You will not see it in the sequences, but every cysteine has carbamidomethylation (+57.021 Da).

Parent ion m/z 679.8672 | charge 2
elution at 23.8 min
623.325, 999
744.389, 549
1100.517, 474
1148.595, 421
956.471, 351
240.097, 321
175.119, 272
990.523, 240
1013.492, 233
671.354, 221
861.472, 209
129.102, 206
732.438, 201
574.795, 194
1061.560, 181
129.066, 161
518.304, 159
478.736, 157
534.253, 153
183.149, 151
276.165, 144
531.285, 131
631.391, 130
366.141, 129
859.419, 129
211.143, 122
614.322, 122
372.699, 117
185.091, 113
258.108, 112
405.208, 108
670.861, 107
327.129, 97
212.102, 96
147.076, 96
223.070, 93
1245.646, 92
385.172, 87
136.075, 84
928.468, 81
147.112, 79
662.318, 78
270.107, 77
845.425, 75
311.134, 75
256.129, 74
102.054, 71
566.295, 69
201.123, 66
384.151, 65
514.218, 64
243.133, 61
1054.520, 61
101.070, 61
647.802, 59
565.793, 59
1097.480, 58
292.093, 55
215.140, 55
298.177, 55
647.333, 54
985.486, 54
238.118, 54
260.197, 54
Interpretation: LPSAEETLSQKR (prob. 0.99)
Formula: C57H99N17O21 | Monoisotopic mass: 1357.7201 Da | Precursor error: -0.2 ppm | Explained intensity: 51% | Bond coverage: 10 of 11 | Order not shown by the fragments: Q10-K11
Fragment assignments:
101.070	Imm-Q
102.054	Imm-E
175.119	y1
183.149	a2
185.091	internal PS
201.123	internal LS
211.143	b2
215.140	internal TL
238.118	internal PSA-H2O
256.129	internal PSA
298.177	b3
385.172	internal PSAE
514.218	internal PSAEE
518.304	y4
531.285	y9(2+)
565.793	y10-H2O(2+)
566.295	y10-NH3(2+)
574.795	y10(2+)
614.322	y11-H2O(2+)
623.325	y11(2+)
631.391	y5
670.861	precursor-H2O(2+)
671.354	precursor-NH3(2+)
732.438	y6
861.472	y7
928.468	b9
990.523	y8
1061.560	y9
1148.595	y10
1245.646	y11

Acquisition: The fragments were produced by HCD. These are synthetic peptides, not a digest.